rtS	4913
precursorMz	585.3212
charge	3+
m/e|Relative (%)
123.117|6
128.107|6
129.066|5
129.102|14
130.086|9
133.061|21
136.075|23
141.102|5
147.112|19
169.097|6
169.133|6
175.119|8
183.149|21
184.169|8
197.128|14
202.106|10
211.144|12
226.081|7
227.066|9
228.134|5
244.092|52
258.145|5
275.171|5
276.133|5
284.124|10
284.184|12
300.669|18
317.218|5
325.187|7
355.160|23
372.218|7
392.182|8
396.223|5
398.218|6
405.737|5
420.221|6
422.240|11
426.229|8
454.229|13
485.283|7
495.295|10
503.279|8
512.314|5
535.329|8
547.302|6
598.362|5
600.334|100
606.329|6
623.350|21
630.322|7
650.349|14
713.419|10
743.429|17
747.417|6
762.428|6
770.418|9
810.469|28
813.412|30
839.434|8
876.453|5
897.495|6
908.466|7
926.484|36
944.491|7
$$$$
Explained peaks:
m/z 147.112: y1 +K
m/z 317.218: y3 +AV
m/z 503.279: y5 +GE
m/z 600.334: y6 +P
m/z 300.669: y6++
m/z 713.419: y7 +L
m/z 810.469: y8 +P
m/z 405.737: y8++
m/z 897.495: y9 +S
m/z 169.097: b2 +AP
m/z 396.223: b4 +LN
m/z 495.295: b5 +V
m/z 623.350: b6 +Q
m/z 770.418: b7 +F
m/z 944.491: b9 +SS
m/z 129.102: y1-H2O
m/z 130.086: y1-NH3
m/z 606.329: b6-NH3
m/z 839.434: b8-H2O
m/z 141.102: a2
m/z 183.149: internal PL-CO
m/z 211.144: internal PL
m/z 228.134: internal LN
m/z 276.133: internal QF
m/z 284.124: internal PGE
m/z 325.187: internal PLN
m/z 355.160: internal PGEA
m/z 454.229: internal PGEAV
Suggested sequence: APLNVQFSSPLPGEAVK - 99%
Calculated mass: 1752.9410 Da | Precursor error: +0.4 ppm | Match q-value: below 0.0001 | From protein: Filamin-B (Flnb, Q80X90) | Protein's organism: Mus musculus | Precursor neutral mass: 1752.942 Da

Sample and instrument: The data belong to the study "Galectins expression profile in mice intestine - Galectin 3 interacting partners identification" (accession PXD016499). Material from Mus musculus was analysed. The digesting enzyme was trypsin. Ion dissociation was performed by HCD.